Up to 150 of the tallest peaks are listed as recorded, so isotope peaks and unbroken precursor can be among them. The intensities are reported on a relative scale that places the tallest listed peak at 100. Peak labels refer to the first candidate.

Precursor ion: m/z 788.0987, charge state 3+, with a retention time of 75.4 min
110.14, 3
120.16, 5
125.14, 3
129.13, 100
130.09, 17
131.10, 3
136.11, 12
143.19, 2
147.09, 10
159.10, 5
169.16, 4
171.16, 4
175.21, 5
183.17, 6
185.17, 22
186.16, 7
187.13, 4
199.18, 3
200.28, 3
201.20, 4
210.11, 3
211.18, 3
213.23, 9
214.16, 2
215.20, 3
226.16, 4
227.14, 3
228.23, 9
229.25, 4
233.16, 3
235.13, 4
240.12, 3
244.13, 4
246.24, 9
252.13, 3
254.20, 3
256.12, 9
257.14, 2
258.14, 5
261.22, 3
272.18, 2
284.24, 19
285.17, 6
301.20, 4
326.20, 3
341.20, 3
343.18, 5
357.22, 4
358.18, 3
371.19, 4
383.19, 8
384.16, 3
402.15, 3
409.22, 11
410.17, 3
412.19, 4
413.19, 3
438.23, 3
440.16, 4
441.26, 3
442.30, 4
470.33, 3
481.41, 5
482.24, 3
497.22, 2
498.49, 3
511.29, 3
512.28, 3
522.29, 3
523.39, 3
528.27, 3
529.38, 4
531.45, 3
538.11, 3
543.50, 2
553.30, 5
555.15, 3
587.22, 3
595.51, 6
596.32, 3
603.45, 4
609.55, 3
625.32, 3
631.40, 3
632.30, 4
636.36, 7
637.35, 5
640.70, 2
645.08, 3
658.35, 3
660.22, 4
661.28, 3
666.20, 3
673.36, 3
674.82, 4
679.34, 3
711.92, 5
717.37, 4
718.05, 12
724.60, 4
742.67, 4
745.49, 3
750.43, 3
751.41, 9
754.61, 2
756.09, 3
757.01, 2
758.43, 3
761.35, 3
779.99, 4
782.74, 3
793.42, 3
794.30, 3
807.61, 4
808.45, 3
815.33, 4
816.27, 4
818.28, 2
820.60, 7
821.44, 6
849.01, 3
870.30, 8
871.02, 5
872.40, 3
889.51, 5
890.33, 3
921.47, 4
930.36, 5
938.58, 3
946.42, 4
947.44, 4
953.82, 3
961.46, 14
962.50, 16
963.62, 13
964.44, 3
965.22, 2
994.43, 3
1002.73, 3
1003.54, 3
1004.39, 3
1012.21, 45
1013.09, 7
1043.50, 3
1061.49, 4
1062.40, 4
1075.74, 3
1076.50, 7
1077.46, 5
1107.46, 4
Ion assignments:
m/z 129.13: y1-H2O
m/z 136.11: imm Y
m/z 147.09: y1
m/z 159.10: imm W
m/z 185.17: a2
m/z 213.23: b2
m/z 228.23: y2-H2O
m/z 246.24: y2
m/z 341.20: b3
m/z 409.22: y3
m/z 410.17: y3 iso1
m/z 438.23: b4
m/z 522.29: y4
m/z 636.36: y5
m/z 751.41: y6
m/z 961.46: y8
m/z 1076.50: y9
m/z 1077.46: y9 iso1
ID: LVKPWVGGYTGKDPLDNIYVK
ID confidence: secure, 99%
Modified residues: none; Molecular formula: C112H172N26O30; Monoisotopic mass: 2361.2733 Da; Bonds covered: 11 of 20; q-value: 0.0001

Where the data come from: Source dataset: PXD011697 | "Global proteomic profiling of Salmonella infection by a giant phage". The biological source of the sample is Salmonella phage SPN3US. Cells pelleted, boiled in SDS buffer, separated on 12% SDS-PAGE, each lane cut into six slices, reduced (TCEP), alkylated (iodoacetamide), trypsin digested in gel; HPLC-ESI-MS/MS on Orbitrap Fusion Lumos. Sample details: material: cells; medium: M9CA medium with glucose. Proteolysis was carried out with trypsin. The measurements were made on Orbitrap Fusion Lumos. Fragment masses are of low resolution, good to about 0.5 m/z.